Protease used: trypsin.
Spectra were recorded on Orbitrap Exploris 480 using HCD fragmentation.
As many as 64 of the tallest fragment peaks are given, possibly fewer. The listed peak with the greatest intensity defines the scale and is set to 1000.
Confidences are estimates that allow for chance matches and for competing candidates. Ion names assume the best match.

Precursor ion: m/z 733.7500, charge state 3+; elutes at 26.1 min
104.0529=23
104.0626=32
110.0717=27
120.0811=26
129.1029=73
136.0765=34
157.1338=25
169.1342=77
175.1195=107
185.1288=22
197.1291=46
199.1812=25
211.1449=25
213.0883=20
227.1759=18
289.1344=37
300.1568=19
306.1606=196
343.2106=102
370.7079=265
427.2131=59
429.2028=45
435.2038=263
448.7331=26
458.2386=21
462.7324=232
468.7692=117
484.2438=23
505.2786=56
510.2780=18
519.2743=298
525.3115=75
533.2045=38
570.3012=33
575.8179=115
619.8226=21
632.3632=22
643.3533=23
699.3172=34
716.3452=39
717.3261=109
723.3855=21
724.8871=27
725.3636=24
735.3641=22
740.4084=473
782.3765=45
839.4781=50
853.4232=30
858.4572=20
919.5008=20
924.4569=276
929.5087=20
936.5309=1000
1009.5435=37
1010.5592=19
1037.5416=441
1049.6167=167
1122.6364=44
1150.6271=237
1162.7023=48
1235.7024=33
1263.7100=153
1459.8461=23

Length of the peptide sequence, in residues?
Residues: 21.

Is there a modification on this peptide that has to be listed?
No reportable modification.

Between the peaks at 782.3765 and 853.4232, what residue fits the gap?
For a gap of 71.0467, the match is alanine (A), with residue mass 71.0371.

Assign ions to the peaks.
{"157.13": "internal AL-CO", "169.13": "internal PV-CO", "175.12": "y1", "185.13": "internal AL", "197.13": "internal PV", "199.18": "internal LI-CO", "211.14": "internal LP", "213.09": "internal PD", "227.18": "internal LI", "343.21": "y3", "370.71": "y7++", "427.21": "b8++", "458.24": "y4", "462.73": "b9++", "468.77": "y9++", "519.27": "b10++", "525.31": "y10++", "570.30": "b5", "575.82": "b11++", "632.36": "b12++", "643.35": "y6", "723.39": "y7-NH3", "740.41": "y7", "782.38": "b7", "839.48": "y8", "853.42": "b8", "919.50": "y9-NH3", "924.46": "b9", "936.53": "y9", "1009.54": "a10", "1037.54": "b10", "1049.62": "y10", "1122.64": "a11", "1150.63": "b11", "1162.70": "y11", "1263.71": "b12", "1459.85": "b14"}

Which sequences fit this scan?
{"LDRGQPDAALILPVPGKDAPR": "99%"}